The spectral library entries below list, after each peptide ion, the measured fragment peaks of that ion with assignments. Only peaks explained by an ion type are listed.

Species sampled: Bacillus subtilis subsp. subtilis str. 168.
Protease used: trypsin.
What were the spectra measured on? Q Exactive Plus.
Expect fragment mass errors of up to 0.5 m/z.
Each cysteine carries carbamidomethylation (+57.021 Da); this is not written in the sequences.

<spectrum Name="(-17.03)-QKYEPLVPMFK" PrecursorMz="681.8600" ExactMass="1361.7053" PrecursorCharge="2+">
<masses>222.1 240.2 276.2 294.2 385.3 386.4 403.2 416.4 514.3 522.2 523.2 532.2 533.3 621.5 622.4 629.3 734.4 742.4 743.4 823.4 831.5 832.4 841.4 842.5 942.4 960.5 961.5 1069.6 1070.4 1123.5 1124.5 1216.7 1217.7</masses>
<heights>67 56 25 51 224 37 82 25 133 873 154 306 51 122 36 27 41 65 19 35 1000 330 525 219 29 88 39 30 11 152 56 47 21</heights>
<ion>"b2-18" "b2" "y2-18" "y2" "b3-18" "b3-18 isotope" "b3" "y7^2" "b4-18" "y4" "y4 isotope" "b4" "b4 isotope" "y5" "y5 isotope" "b5" "y6" "b6" "b6 isotope" "b7-18" "y7" "y7 isotope" "b7" "b7 isotope" "y8-18" "y8" "y8 isotope" "b9" "b9 isotope" "y9" "y9 isotope" "b10" "b10 isotope"</ion>
</spectrum>
Match confidence: 99%

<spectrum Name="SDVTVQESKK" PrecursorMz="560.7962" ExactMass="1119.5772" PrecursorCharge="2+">
<masses>175.2 203.1 274.1 275.3 302.1 362.3 385.3 403.2 410.4 451.0 460.0 473.3 491.5 602.5 619.5 620.5 700.5 718.5 719.6 759.4 801.6 819.5 820.6 900.6 918.5 919.6 974.5</masses>
<heights>49 59 41 43 106 109 156 90 153 168 1000 78 106 201 547 113 32 489 195 31 36 811 351 29 117 56 15</heights>
<ion>"a2" "b2" "a3" "y2" "b3" "y3" "b4-18" "b4" "y7^2" "y8-18^2" "y8^2" "y4-18" "y4" "y5-17 or a6" "y5" "y5 isotope" "y6-18" "y6" "y6 isotope" "b7" "y7-18" "y7" "y7 isotope" "y8-18" "y8" "y8 isotope" "b9"</ion>
</spectrum>
Match confidence: 99%

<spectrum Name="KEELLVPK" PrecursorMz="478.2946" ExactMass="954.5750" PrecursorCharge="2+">
<masses>147.2 226.1 240.2 241.2 244.1 258.3 343.3 369.4 370.3 387.1 483.3 500.5 569.6 596.4 597.4 613.5 684.5 694.7 695.5 696.4 698.4 699.6 712.4 713.4 810.6 827.6 828.6</masses>
<heights>37 376 78 92 1000 63 154 42 58 37 44 36 108 283 95 140 103 197 368 137 440 112 991 306 59 888 304</heights>
<ion>"y1" "y2-18" "b2-18" "b2-17" "y2" "b2" "y3" "b3-18" "b3-17" "b3" "b4-17" "b4" "y5" "b5-17" "b5-17 isotope" "b5" "a6" "b6-18" "b6-17" "b6-17 isotope" "y6" "y6 isotope" "b6" "b6 isotope" "y7-17" "y7" "y7 isotope"</ion>
</spectrum>
Match confidence: 99%

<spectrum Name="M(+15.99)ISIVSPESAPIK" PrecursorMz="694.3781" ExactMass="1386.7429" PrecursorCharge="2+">
<masses>233.1 261.0 330.1 348.2 357.3 428.2 443.2 444.2 461.3 515.4 532.4 560.2 564.5 647.4 741.5 742.4 744.3 828.4 829.5 927.5 928.6 942.5 960.6 1013.4 1031.6 1032.6 1040.6 1041.7 1109.7 1127.8 1128.8</masses>
<heights>137 217 119 107 105 37 174 21 51 72 86 248 76 113 310 107 14 1000 263 771 232 13 21 66 139 36 233 112 19 502 204</heights>
<ion>"a2" "b2" "b3-18" "b3" "y3" "y4" "b4-18" "b4-18 isotope" "b4" "y5" "a5" "b5" "y11^2" "b6" "y7" "y7 isotope" "b7" "y8" "y8 isotope" "y9" "y9 isotope" "b9-18" "b9" "b10-18" "b10" "b10 isotope" "y10" "y10 isotope" "y11-18" "y11" "y11 isotope"</ion>
</spectrum>
Match confidence: 99%